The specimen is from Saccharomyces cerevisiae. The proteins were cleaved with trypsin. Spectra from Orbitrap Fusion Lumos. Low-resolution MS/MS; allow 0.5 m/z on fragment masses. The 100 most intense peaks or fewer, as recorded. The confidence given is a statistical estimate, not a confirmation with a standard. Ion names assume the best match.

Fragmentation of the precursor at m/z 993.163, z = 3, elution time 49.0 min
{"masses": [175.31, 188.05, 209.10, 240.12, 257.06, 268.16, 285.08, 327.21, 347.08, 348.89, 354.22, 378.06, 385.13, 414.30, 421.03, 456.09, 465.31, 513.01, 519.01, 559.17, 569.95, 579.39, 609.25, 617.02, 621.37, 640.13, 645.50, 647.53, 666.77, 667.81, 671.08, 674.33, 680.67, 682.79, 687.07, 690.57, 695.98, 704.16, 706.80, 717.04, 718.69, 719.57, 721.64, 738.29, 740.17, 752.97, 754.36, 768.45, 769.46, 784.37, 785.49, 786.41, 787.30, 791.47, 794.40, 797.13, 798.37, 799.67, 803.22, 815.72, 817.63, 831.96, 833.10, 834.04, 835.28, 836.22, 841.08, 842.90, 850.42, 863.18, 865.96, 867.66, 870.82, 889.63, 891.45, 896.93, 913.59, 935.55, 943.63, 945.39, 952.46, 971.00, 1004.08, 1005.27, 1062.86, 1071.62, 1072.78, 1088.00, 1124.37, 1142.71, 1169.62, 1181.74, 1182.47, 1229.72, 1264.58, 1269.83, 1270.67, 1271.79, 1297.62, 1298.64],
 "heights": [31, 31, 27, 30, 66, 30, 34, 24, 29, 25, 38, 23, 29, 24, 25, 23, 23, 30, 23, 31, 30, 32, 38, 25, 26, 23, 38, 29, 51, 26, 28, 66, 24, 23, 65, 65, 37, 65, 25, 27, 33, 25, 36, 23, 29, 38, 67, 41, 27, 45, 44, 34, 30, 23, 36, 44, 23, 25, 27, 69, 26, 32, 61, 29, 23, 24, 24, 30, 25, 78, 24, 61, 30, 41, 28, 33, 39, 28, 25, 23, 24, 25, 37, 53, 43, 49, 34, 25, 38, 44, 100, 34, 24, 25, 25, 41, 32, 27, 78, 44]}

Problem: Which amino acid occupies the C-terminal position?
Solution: Arginine, symbol R.

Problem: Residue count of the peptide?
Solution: Its length is 23 residues.

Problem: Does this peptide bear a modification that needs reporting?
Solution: No, nothing to report.

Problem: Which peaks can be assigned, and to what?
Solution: 1169.62 (b9), 1297.62 (b10), 815.72 (y6), 1071.62 (y8), 1298.64 (b10 13C), 913.59 (b7), 354.22 (a3), 1072.78 (y8 13C), 1181.74 (y9-H2O), 175.31 (y1), 559.17 (y4), 943.63 (y7), 841.08 (y13++), 414.30 (y3-NH3)

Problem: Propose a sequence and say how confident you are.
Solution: RQPQFQQQQQPQQQQQQQQQQQR (99%)

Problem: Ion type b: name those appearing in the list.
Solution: b7, b9 and b10.

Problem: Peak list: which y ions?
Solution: y1, y4, y6, y7, y8 and y13.

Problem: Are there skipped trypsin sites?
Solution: 1 missed: after R1.